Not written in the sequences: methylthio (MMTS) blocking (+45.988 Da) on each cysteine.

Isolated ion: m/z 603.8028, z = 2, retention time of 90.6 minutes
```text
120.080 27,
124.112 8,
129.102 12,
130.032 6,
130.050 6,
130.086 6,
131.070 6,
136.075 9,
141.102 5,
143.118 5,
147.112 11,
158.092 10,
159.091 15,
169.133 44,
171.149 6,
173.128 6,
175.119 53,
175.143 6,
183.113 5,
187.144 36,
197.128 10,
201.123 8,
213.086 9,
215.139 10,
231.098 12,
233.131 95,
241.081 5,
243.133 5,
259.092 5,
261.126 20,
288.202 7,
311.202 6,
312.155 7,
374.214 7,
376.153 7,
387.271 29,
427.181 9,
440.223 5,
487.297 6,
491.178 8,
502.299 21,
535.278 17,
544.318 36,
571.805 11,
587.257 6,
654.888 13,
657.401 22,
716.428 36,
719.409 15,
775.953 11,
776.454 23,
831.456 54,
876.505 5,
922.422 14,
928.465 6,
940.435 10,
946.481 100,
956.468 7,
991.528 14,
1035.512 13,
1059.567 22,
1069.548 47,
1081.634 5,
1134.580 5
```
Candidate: M[Oxidation]LDDLTDVLR - 99%
Elemental formula: C50H87N13O19S; Theoretical neutral mass: 1205.5962 Da; Mass error: -4.3 ppm; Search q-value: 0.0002; From protein: Uncharacterized protein (MARPO_0028s0110, A0A2R6X9M6); Position in protein: 869-878; Precursor neutral mass: 1205.591 Da; Stretches of unproven order: L5-T6
Peak assignments:
946.48  y8+
233.13  a2+
831.46  y7+
175.12  y1+
187.14  int(LT-CO)
716.43  y6+
387.27  y3+
1059.57  y9+
502.30  y4+
261.13  b2+
571.81  precursor-CH4SO++
197.13  b2-CH4SO+
158.09  y1-NH3+
215.14  int(LT)
427.18  b4-CH4SO+
491.18  b4+
288.20  y2+
376.15  b3+
312.16  b3-CH4SO+
928.47  y8-H2O+

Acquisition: The sample analysed here came from Marchantia polymorpha. The enzyme used for digestion was trypsin. Fragmentation was carried out by HCD, with Orbitrap Exploris 480 as the instrument.